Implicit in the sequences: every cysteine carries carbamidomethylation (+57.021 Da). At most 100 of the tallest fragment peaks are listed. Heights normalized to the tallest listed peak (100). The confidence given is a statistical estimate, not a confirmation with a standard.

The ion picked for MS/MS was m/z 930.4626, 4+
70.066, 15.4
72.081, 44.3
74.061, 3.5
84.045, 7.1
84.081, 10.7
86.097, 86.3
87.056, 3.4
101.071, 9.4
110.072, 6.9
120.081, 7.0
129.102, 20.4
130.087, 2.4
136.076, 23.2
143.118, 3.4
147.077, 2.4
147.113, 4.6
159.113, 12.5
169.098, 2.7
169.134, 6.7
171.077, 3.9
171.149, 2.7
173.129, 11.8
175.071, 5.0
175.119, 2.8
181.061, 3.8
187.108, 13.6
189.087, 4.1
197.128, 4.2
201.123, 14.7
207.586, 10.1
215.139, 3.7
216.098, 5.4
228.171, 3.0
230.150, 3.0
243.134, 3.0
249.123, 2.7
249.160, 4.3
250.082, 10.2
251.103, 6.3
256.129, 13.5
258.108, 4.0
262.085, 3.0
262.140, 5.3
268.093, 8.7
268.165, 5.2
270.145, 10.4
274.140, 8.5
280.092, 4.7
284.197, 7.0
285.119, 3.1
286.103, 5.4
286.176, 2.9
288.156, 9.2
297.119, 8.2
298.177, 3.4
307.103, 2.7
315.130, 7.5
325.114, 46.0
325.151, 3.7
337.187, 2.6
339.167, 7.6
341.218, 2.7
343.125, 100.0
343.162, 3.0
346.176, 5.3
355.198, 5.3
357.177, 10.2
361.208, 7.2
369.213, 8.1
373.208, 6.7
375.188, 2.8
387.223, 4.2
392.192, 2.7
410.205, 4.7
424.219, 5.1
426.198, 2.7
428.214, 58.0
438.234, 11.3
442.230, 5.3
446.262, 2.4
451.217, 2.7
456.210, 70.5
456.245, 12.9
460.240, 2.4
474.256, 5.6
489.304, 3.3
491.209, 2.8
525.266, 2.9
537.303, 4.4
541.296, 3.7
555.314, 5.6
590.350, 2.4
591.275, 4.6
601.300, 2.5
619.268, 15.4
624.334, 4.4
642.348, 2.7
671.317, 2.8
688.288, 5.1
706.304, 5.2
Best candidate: [Gln->pyro-Glu]-QSSGLYSLSSVVSVTSSSQPVTCNVAHPATNTKVDK
Estimated probability: 90%
PTMs: cyclisation to pyroglutamate on the N-terminus | Formula: C157H256N44O58S | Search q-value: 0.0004 | Measured neutral mass: 3717.821 Da
Peak annotations: 343.13 b4, 86.10 imm. L/I, 456.21 b5, 428.21 a5, 325.11 b4-H2O, 72.08 imm. V, 136.08 imm. Y, 129.10 y1-H2O, 70.07 imm. P, 619.27 b6, 201.12 int SL, 187.11 int SV, 256.13 int SSV-H2O, 159.11 int SV-CO, 173.13 int SL-CO, 84.08 imm. K-NH3, 270.15 int PAT, 101.07 imm. Q, 288.16 int SLS, 268.09 b3-H2O, 274.14 int SSV, 315.13 a4, 361.21 y3, 84.05 a1, 110.07 imm. H, 169.13 int PV-CO, 373.21 int SSVV, 251.10 int YS, 286.10 b3, 216.10 int SQ, 262.14 y2, 268.17 int SVV-H2O, 706.30 b7, 688.29 b7-H2O, 175.07 int SS, 591.28 a6, 147.11 y1, 387.22 int LSSV, 197.13 int PV, 189.09 int TS, 258.11 a3, 171.08 a2, 181.06 b2-H2O, 74.06 y1^2, 298.18 int PVT, 87.06 imm. N, 489.30 y4, 230.15 int TK, 262.09 int TC, 228.17 int KV, 286.18 int SVV, 671.32 int PVTCNV, 375.19 int SLSS, 169.10 int PA, 451.22 int YSLS, 590.35 y5, 130.09 y1-NH3, 147.08 int SS-CO

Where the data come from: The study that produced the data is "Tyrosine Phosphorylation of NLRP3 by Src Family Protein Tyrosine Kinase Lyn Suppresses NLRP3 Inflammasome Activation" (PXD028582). Taxon: Mus musculus. Digestion enzyme: trypsin. The spectra were recorded on Q Exactive HF.